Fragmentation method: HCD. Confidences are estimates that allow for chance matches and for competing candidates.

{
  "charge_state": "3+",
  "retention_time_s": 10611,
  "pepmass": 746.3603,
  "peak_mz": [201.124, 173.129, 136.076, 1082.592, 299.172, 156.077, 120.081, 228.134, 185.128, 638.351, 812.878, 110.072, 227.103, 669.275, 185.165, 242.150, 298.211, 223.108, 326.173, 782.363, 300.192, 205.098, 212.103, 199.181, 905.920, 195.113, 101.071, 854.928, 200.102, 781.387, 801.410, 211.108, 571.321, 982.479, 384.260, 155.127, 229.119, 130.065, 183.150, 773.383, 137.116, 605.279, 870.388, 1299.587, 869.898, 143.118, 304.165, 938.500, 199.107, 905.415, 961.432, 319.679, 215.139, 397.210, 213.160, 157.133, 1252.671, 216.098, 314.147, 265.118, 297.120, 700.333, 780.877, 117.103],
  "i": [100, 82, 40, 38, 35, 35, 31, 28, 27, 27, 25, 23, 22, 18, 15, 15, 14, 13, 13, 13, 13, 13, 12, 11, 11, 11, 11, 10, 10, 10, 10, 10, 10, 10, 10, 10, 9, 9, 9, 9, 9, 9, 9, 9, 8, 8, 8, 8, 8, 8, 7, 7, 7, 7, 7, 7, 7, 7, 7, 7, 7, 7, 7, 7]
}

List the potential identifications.
SLVQANPEVAMDSIIHM[+15.9949]TQH
Est. probability: 99%

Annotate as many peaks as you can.
y1 156.08, y5 669.28, y6 782.36, y8 982.48, y11 1299.59, y14++ 812.88, y15++ 869.90, y16++ 905.42, b2 201.12, b3 300.19, b9 938.50, y5-CH4SO 605.28, y14-CH4SO++ 780.88, a2 173.13, internal-VQA 299.17, internal-QAN 314.15, internal-PEV 326.17, internal-PEVA 397.21, Q immonium 101.07, H immonium 110.07, y16++ isotope 905.92

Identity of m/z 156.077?
m/z 156.077 is labelled y1, which refers to the last residue (H), charge 1+.

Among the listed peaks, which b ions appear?
b2, b3 and b9.

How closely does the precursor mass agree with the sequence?
The m/z calculates to 746.3612, so the error is -1.1 ppm.

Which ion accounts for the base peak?
The ion observed at m/z 201.124 is b2. It represents the first 2 residues (SL), charge 1+.